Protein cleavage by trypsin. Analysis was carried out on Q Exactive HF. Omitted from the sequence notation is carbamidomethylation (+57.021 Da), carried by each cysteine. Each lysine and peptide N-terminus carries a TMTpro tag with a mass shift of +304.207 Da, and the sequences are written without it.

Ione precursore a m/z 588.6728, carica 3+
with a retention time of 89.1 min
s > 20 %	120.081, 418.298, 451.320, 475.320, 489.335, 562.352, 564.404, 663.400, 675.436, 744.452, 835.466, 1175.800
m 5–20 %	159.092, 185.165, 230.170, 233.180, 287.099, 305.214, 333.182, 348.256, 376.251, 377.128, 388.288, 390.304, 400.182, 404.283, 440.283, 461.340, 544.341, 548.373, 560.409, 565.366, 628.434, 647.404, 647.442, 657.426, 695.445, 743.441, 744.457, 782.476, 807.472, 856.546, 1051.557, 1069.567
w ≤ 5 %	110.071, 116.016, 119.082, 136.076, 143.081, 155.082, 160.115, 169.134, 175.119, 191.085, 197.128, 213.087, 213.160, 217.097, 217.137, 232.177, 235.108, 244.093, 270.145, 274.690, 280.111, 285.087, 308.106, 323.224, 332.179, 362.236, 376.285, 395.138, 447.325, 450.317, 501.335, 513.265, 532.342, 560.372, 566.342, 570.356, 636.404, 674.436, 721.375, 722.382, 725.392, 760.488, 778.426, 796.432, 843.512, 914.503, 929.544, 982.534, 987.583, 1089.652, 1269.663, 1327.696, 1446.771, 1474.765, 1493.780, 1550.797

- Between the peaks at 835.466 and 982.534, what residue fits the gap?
  The gap amounts to 147.068; the matching residue is phenylalanine (F) at residue mass 147.068.

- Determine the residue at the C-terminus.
  Lysine (K).

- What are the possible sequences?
  GISICFSMLK
Confidence in the match: high
Other candidates: -

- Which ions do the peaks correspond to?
  - 451.320: y1
- 564.404: y2
- 695.445: y3
- 782.476: y4
- 929.544: y5
- 362.236: b1
- 475.320: b2
- 562.352: b3
- 675.436: b4
- 835.466: b5
- 982.534: b6
- 1069.567: b7
- 544.341: b3-H2O
- 657.426: b4-H2O
- 1051.557: b7-H2O
- 447.325: a2
- 647.442: a4
- 807.472: a5
- 377.128: internal-CFS-H2O
- 395.138: internal-CFS
- 120.081: imm(F)
- 305.214: intact tag

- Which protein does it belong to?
  Exportin 7 (Xpo7, F1LQM9), residues 832 to 841.

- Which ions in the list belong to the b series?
  b1, b2, b3, b4, b5, b6 and b7.